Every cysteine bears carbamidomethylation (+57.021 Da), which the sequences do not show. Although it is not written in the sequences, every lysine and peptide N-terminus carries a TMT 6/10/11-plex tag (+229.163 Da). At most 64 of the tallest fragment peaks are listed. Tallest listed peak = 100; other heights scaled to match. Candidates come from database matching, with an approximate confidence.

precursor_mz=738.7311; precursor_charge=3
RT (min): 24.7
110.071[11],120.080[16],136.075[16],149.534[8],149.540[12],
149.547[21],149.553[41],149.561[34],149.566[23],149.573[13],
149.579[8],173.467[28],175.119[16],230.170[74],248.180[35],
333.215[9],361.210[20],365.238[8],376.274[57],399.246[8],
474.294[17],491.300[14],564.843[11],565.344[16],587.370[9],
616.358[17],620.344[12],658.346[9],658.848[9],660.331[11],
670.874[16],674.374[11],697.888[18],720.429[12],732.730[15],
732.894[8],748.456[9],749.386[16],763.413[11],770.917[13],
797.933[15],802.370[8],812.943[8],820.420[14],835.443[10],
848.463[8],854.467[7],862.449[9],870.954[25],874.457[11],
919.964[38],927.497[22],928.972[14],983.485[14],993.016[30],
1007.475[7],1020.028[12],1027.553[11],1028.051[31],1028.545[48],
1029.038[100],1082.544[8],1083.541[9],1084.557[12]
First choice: MIAEAEKYAEEDK - 99%
Modifications: only the fixed ones
Elemental formula: C89[13C]12H163N18[15N]3O31S
Precursor error: -6.5 ppm
Source protein: Endoplasmic reticulum chaperone BiP (CTHT_0044200, G0S916)
Location: 551-563
Species: Chaetomium thermophilum
Order not fixed by the main ion series: A5-E6
Explained peaks: {"376.274": "y1", "491.300": "y2", "620.344": "y3", "749.386": "y4", "820.420": "y5", "983.485": "y6", "670.874": "y7^2+", "770.917": "y9^2+", "835.443": "y10^2+", "870.954": "y11^2+", "927.497": "y12^2+", "361.210": "b1", "474.294": "b2", "674.374": "b4", "874.457": "b6", "616.358": "b7^2+", "697.888": "b8^2+", "797.933": "b10^2+", "862.449": "b11^2+", "919.964": "b12^2+", "333.215": "a1", "732.730": "p-H2O^3+", "136.075": "immonium Y", "230.170": "tag ion"}

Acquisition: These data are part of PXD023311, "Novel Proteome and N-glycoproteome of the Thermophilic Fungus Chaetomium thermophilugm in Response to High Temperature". The sample comes from Thermochaetoides thermophila. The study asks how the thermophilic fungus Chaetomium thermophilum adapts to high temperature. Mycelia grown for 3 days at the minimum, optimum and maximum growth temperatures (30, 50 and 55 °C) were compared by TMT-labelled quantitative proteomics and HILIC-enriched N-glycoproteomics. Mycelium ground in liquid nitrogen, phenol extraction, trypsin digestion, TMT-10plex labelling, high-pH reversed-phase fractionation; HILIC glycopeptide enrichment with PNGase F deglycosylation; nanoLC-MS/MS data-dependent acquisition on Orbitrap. Experimental condition: strain: CGMCC 3.17990; material: mycelium; medium: CCM medium; time: 3 days growth; temperature: 30, 50 and 55 °C mixed in one TMT set; fraction: 5. Digestion protease: trypsin. Which instrument and fragmentation? Q Exactive Plus and HCD.